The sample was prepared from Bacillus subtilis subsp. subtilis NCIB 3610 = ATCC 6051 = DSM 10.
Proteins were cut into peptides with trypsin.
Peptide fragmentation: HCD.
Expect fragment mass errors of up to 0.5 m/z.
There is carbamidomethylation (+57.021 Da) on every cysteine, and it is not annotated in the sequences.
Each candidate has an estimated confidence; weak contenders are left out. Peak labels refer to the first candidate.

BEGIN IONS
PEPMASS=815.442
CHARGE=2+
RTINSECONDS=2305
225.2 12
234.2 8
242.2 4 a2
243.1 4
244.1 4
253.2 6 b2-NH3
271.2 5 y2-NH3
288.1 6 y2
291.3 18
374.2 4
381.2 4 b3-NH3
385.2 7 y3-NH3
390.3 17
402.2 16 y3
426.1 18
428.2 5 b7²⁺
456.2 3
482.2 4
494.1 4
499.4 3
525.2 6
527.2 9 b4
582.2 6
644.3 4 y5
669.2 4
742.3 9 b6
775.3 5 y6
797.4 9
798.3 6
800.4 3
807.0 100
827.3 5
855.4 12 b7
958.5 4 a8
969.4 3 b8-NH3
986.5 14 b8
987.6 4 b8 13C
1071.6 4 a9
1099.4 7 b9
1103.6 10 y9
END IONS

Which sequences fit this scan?
RLQESQLMLENLR - 0.99

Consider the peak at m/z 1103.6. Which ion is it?
That's y9 at m/z 1103.6, in other words the last 9 residues (SQLMLENLR), charge 1+.